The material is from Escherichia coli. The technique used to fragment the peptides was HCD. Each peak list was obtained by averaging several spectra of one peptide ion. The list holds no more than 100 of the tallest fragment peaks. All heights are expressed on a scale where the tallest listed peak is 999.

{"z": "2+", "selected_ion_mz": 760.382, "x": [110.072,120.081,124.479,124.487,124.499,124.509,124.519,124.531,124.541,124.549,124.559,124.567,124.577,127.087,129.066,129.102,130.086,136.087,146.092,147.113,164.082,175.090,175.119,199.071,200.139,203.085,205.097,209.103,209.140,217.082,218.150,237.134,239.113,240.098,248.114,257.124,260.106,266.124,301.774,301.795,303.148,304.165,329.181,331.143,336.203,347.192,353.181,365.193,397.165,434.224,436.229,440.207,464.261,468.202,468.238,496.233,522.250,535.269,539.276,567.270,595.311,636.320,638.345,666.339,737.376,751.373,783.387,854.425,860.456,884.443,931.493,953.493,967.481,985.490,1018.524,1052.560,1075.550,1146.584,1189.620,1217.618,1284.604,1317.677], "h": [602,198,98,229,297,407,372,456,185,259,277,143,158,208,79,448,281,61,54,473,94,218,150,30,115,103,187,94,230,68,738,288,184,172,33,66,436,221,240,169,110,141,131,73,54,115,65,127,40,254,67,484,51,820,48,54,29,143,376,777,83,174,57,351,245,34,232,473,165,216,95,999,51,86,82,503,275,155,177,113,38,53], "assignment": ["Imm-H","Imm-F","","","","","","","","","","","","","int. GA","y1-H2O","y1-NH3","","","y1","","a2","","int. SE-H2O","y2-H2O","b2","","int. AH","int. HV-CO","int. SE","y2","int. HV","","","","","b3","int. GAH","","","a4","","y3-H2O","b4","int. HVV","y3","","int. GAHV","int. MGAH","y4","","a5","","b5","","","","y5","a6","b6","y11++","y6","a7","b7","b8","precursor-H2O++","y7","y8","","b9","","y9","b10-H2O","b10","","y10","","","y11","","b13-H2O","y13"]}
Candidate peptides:
  AMGAHVVAFTTSEAK, 0.99
Formula: C66H106N18O21S; Monoisotopic mass: 1518.7501 Da